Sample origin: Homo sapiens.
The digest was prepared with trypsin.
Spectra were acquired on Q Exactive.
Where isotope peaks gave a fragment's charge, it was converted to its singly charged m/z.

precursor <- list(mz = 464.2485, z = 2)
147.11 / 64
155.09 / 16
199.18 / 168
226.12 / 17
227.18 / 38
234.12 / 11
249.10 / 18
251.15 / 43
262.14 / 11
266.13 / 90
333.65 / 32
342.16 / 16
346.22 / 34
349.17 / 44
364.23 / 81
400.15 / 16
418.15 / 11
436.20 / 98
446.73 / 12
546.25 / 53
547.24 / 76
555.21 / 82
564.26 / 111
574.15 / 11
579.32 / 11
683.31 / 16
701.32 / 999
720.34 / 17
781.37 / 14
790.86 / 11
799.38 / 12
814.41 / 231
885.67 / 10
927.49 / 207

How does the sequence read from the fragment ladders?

Precursor m/z 464.2485, charge 2+, neutral mass 926.482 Da.

Take water plus a proton (19.018) as the start and read the y series from the C-terminus:
y1 147.11: +128.09 = K
y2 262.14: +115.03 = D
y3 349.17: +87.03 = S
y4 436.20: +87.03 = S
y5 564.26: +128.06 = Q
y6 701.32: +137.06 = H
y7 814.41: +113.09 = L/I
Remaining mass between the last y ion and MH+: 113.08 = L/I

b-ion series, N-terminus onward, starting at 1.007 (a proton):
b2 227.18: +226.17 = a mass that would fit L/I + L/I
b3 364.23: +137.05 = H
b5 579.32: +215.09 = a gap that may be N + T, or Q + S (this step gives no order)
Gap between the last b ion and the whole peptide (MH+, less water): 330.16 = a gap (residues unknown)

We match the spectrum to LLHQSSDK, calculated mass 926.482 Da. Note that the steps do not separate L from I.

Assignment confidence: confident
Ions assigned:
* 147.11 = y(1)
* 262.14 = y(2)
* 349.17 = y(3)
* 436.20 = y(4)
* 564.26 = y(5)
* 701.32 = y(6)
* 814.41 = y(7)
* 227.18 = b(2)
* 364.23 = b(3)
* 579.32 = b(5)
* 546.25 = y(5)-H2O
* 547.24 = y(5)-NH3
* 683.31 = y(6)-H2O
* 342.16 = y(6)-H2O++
* 346.22 = b(3)-H2O
* 199.18 = a(2)
* 927.49 = prec
* 251.15 = int LH
* 266.13 = int HQ